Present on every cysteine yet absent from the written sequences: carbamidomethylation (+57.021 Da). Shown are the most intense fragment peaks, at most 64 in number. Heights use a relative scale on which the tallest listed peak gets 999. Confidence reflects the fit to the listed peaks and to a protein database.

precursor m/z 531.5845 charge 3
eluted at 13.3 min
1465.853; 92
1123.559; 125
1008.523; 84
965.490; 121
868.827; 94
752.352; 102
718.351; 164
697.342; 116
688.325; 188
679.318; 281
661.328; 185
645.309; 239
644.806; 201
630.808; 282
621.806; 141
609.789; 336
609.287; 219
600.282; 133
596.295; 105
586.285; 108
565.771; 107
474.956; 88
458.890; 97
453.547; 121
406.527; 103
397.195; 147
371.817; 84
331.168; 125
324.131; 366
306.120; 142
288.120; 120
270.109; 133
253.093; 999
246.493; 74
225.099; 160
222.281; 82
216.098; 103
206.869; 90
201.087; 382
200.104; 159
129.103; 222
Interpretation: DHAKYSGRTNSASQA
Certainty: almost certain, 99%
Mods: none
Error: -1.4 ppm
Cleavages seen: 7 of 14
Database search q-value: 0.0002
Protein: Tight junction protein ZO-1-like isoform X1 (LOC113499368, A0A7E5W4N3)
Protein's organism: Trichoplusia ni
Precursor neutral mass: 1591.732 Da
Interpreted peaks: b2 at 253.093, y2-17 at 201.087, b3 at 324.131, b13-18^2 at 679.318, b12^2 M+1 at 645.309, b11^2 at 609.287, b12^2 at 644.806, b13^2 at 688.325, a2 at 225.099, y2-18 at 200.104, b3-18 at 306.120, b11-18^2 at 600.282, y3-17 at 288.120, b10^2 at 565.771, int(TN) at 216.098, b14^2 at 752.352

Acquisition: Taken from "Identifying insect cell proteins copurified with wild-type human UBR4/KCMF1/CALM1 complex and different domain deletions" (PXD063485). Species sampled: Trichoplusia ni. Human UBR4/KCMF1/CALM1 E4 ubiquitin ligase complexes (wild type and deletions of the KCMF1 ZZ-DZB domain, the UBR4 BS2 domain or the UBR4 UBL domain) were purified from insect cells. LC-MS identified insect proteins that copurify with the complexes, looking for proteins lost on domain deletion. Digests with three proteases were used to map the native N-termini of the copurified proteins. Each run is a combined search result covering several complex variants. Proteins were subjected to digestion with Asp-N. Spectra were acquired by HCD fragmentation; the instrument was Orbitrap Exploris 480.